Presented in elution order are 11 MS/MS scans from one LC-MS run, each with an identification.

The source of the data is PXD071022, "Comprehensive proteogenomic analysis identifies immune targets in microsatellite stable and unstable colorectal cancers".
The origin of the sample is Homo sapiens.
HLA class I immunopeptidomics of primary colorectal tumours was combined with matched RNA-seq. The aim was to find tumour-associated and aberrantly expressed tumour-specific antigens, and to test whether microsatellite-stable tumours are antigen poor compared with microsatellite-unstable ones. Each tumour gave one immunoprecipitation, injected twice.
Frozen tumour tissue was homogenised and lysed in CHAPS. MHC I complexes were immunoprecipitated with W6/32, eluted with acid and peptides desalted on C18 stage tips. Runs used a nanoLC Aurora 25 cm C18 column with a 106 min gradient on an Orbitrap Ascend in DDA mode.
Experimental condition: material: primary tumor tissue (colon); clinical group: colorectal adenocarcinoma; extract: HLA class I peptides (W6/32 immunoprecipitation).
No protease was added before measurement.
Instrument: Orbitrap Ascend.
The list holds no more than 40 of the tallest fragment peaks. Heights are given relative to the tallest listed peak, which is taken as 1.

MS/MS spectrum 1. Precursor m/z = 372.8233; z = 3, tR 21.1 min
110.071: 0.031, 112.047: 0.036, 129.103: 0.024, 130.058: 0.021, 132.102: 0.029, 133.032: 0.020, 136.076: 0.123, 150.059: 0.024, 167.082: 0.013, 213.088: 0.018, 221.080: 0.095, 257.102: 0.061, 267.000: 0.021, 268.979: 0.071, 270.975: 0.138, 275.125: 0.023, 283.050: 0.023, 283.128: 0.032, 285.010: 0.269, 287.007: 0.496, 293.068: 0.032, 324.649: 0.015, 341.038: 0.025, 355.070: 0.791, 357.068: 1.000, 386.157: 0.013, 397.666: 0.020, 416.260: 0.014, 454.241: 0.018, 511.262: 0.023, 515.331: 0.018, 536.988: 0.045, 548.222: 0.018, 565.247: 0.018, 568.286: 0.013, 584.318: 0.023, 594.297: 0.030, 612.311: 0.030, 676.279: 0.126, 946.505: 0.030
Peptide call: HHESGQYQM
Confidence in the match: 90%
Monoisotopic mass: 1115.4454 Da | Precursor error: +2.4 ppm | Share of listed intensity explained: 9% | Order not shown by the fragments: E3-G5, Y7-Q8
What each peak is: {"b6": 676.279, "imm Y": 136.076, "imm H": 110.071, "y1": 150.059, "b2": 275.125, "b5": 548.222, "b3-H2O": 386.157}

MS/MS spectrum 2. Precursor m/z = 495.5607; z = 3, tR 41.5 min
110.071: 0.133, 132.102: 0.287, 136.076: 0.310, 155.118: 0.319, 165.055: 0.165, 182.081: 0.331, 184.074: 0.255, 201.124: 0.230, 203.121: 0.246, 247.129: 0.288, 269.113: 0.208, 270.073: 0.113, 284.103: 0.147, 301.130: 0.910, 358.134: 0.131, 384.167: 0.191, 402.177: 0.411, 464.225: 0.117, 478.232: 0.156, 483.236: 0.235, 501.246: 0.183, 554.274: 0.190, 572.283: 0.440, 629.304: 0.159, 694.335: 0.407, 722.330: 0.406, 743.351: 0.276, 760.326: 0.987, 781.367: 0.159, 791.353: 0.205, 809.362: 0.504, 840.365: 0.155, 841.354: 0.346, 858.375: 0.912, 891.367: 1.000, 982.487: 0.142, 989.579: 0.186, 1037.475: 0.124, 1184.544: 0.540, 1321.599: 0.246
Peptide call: YHSDFNRQDRF
Confidence in the match: 90%
Monoisotopic mass: 1483.6593 Da | Precursor error: +0.7 ppm | Share of listed intensity explained: 20% | Order not shown by the fragments: S3-D4, F5-F11
What each peak is: {"b2": 301.130, "y9": 1184.544, "imm Y": 136.076, "y10": 1321.599, "y7-NH3^2": 483.236, "y7": 982.487, "imm H": 110.071}
Probably co-isolated: YHTVAGNDI/2 at m/z 495.24, with y1 132.102, y2 247.129, b3 402.177, b4 501.246, b5 572.283, b6 629.304, b7 743.351, b8 858.375

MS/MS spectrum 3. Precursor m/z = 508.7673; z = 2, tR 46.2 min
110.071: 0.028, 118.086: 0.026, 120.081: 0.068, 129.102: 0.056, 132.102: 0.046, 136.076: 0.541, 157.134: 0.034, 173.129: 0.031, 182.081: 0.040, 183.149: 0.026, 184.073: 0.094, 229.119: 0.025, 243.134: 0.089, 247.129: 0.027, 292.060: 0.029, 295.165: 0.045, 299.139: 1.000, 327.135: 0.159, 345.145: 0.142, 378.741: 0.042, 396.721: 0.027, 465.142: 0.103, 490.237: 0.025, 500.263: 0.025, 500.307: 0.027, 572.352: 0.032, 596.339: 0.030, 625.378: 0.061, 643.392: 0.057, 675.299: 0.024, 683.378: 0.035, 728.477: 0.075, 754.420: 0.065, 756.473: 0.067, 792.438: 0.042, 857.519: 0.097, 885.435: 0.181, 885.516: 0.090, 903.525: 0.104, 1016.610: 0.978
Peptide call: KPQELSSDL
Confidence in the match: 90%
Monoisotopic mass: 1015.5186 Da | Precursor error: +1.4 ppm | Share of listed intensity explained: 7% | Order not shown by the fragments: K1-L5
What each peak is: {"b8": 885.435, "y1": 132.102, "b6": 683.378, "b5": 596.339, "y2": 247.129, "y2-H2O": 229.119}

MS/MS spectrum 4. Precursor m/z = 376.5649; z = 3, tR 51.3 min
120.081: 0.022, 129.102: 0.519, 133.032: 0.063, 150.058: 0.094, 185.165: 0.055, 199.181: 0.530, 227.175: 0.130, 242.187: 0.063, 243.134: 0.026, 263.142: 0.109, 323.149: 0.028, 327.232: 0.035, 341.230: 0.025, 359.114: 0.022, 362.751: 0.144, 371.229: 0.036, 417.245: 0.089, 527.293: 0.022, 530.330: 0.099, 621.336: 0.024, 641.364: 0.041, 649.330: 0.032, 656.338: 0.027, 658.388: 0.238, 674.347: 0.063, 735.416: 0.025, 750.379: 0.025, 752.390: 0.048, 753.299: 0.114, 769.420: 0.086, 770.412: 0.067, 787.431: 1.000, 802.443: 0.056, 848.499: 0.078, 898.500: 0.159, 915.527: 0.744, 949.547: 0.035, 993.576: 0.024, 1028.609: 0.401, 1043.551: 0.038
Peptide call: VLKEQIREL
Confidence in the match: 99%
Monoisotopic mass: 1126.6710 Da | Precursor error: +1.6 ppm | Share of listed intensity explained: 56% | Order not shown by the fragments: R7-L9
What each peak is: {"y6": 787.431, "y7": 915.527, "y8": 1028.609, "y5": 658.388, "y7-NH3": 898.500, "y4": 530.330, "y3": 417.245, "y6-H2O": 769.420, "int(LK)": 242.187, "a2": 185.165, "y5-NH3": 641.364, "int(LKE)": 371.229, "y2-H2O": 243.134, "int(EQIR)": 527.293}

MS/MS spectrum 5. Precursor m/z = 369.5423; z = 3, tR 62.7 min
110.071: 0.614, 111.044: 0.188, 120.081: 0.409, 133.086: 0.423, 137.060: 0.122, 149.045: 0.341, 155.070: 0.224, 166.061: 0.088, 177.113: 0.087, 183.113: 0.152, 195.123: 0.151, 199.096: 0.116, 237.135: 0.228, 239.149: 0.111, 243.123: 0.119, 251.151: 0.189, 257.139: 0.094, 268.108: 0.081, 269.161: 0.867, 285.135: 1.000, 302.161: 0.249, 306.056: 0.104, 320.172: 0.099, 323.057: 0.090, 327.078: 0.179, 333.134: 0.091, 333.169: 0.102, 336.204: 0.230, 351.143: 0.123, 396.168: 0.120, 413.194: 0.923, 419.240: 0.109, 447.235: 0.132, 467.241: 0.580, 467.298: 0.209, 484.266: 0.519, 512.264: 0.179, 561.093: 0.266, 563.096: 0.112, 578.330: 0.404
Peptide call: FHQVQVVHL
Confidence in the match: 99%
Monoisotopic mass: 1105.6033 Da | Precursor error: +1.6 ppm | Share of listed intensity explained: 57% | Order not shown by the fragments: F1-H2, H8-L9
What each peak is: {"b2": 285.135, "b3": 413.194, "y2": 269.161, "imm H": 110.071, "a4": 484.266, "imm F": 120.081, "y5-NH3": 578.330, "int(VVH)": 336.204, "int(VH)": 237.135, "y4": 467.298, "y2-H2O": 251.151, "b4": 512.264, "b3-NH3": 396.168, "a2": 257.139}

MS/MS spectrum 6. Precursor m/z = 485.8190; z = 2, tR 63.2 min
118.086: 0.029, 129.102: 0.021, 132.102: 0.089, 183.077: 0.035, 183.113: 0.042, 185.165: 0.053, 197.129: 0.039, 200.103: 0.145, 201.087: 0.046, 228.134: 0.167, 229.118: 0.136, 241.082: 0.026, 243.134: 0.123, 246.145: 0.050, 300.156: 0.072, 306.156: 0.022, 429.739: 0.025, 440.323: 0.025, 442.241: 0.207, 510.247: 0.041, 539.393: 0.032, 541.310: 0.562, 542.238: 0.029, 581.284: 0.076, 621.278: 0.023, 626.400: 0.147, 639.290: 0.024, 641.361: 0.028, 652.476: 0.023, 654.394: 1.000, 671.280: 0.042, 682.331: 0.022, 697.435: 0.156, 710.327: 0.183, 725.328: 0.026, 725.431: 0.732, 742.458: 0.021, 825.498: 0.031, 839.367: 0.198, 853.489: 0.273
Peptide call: VLKVVLTQA
Confidence in the match: 90%
Monoisotopic mass: 969.6223 Da | Precursor error: +1.2 ppm | Share of listed intensity explained: 6% | Order not shown by the fragments: V1-V4, T7-A9
What each peak is: {"y2-H2O": 200.103, "a2": 185.165, "y2-NH3": 201.087, "b5": 539.393, "b4": 440.323, "b6": 652.476}

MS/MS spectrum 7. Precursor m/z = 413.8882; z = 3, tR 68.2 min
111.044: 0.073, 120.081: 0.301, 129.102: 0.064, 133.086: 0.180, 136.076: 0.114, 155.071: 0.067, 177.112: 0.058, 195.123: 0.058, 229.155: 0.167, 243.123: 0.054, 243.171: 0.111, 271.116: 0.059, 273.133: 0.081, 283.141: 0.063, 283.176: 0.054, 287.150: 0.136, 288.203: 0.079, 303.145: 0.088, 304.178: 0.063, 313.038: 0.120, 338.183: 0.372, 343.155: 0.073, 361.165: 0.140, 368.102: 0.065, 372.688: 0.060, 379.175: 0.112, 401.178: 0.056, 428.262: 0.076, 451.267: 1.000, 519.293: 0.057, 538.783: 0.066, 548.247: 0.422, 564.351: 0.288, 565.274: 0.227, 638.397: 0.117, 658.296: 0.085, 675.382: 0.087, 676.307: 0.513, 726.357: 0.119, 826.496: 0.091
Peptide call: FREDQIYRI
Confidence in the match: 99%
Monoisotopic mass: 1238.6408 Da | Precursor error: +1.6 ppm | Share of listed intensity explained: 52% | Order not shown by the fragments: F1-R2, E3-D4, R8-I9
What each peak is: {"y3": 451.267, "b5": 676.307, "b4": 548.247, "imm F": 120.081, "y4": 564.351, "b2-NH3": 287.150, "imm Y": 136.076, "y5-NH3": 675.382, "b5-H2O": 658.296, "y2": 288.203, "b2": 304.178, "int(RED)": 401.178}

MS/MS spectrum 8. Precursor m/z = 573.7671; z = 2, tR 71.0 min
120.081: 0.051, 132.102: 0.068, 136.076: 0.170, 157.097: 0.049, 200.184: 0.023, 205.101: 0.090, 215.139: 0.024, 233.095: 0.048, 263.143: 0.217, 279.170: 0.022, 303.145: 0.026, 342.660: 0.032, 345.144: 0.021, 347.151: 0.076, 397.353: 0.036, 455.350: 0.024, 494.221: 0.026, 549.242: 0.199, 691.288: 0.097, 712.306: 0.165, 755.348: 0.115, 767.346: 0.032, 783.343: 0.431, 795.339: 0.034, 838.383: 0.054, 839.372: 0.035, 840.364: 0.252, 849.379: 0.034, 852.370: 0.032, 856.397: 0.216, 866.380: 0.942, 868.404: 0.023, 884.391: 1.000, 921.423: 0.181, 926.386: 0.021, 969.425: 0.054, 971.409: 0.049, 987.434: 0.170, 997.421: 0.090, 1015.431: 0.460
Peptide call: YRNDYATML
Confidence in the match: 99%
Monoisotopic mass: 1145.5175 Da | Precursor error: +1.8 ppm | Share of listed intensity explained: 77% | Order not shown by the fragments: Y1-D4
What each peak is: {"b7": 884.391, "b7-H2O": 866.380, "b8": 1015.431, "b6": 783.343, "y2": 263.143, "a7": 856.397, "b4": 549.242, "imm Y": 136.076, "a8": 987.434, "b5": 712.306, "a6": 755.348, "int(TM-CO)": 205.101, "b8-H2O": 997.421, "y1": 132.102, "int(TM)": 233.095, "b2-NH3": 303.145}

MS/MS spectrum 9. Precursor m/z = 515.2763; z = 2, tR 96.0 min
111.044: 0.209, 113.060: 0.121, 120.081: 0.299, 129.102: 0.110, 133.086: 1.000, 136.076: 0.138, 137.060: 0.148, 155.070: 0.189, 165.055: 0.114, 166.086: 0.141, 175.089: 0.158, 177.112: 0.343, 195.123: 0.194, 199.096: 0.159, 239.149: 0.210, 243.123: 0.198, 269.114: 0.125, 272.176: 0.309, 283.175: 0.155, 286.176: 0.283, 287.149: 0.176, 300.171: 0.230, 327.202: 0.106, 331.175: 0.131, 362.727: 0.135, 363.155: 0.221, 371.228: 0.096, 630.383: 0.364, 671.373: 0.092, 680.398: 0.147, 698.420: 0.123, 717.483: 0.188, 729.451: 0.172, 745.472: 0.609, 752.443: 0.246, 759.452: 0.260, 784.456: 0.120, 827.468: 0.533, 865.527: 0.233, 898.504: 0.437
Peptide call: MAFKLGLSY
Confidence in the match: 99%
Monoisotopic mass: 1028.5365 Da | Precursor error: +1.5 ppm | Share of listed intensity explained: 20% | Order not shown by the fragments: K4-L7, S8-Y9
What each peak is: {"y7": 827.468, "y8": 898.504, "imm F": 120.081, "a2": 175.089, "y6": 680.398, "imm Y": 136.076, "y2": 269.114}

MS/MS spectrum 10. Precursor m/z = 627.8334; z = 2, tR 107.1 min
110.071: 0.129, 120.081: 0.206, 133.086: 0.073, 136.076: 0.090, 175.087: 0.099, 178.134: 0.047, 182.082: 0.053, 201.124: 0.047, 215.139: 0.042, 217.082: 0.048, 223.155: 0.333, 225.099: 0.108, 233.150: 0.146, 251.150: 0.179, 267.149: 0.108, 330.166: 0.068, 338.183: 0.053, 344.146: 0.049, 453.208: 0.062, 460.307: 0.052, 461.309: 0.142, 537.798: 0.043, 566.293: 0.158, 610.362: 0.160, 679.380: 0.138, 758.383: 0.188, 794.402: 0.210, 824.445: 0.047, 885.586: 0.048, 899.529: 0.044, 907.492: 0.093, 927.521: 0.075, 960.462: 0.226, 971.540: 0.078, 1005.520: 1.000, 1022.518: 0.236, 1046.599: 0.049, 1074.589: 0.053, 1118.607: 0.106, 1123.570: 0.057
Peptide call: SHIDLIDLDTI
Confidence in the match: 99%
Monoisotopic mass: 1253.6503 Da | Precursor error: +1.5 ppm | Share of listed intensity explained: 30% | Order not shown by the fragments: S1-H2
What each peak is: {"b9": 1022.518, "b7": 794.402, "b5": 566.293, "y2": 233.150, "b6": 679.380, "imm H": 110.071, "b2": 225.099, "b8": 907.492, "y3-H2O": 330.166, "b4": 453.208, "b10": 1123.570, "b3": 338.183, "int(DLD)": 344.146, "y2-H2O": 215.139}

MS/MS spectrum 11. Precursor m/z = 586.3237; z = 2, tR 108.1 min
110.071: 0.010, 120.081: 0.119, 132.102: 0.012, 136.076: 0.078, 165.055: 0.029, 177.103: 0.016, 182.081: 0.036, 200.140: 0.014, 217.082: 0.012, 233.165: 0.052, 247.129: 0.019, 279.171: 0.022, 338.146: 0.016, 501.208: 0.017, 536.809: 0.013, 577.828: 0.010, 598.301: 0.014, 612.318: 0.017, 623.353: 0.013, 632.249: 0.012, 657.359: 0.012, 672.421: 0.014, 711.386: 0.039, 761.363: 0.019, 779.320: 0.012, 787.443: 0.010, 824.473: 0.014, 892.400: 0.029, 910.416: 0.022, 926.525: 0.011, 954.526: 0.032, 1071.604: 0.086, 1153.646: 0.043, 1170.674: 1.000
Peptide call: LPAAQMVITDL
Confidence in the match: 90%
Monoisotopic mass: 1170.6318 Da | Precursor error: +0.9 ppm | Share of listed intensity explained: 5% | Order not shown by the fragments: L1-M6
What each peak is: {"b7": 711.386, "y2": 247.129, "b6": 612.318, "b8": 824.473, "y1": 132.102}
Probably co-isolated: FIAEHYMFL/2 at m/z 585.79, with y2 279.171, b5 598.301, b6 761.363, b7 892.400, y7 910.416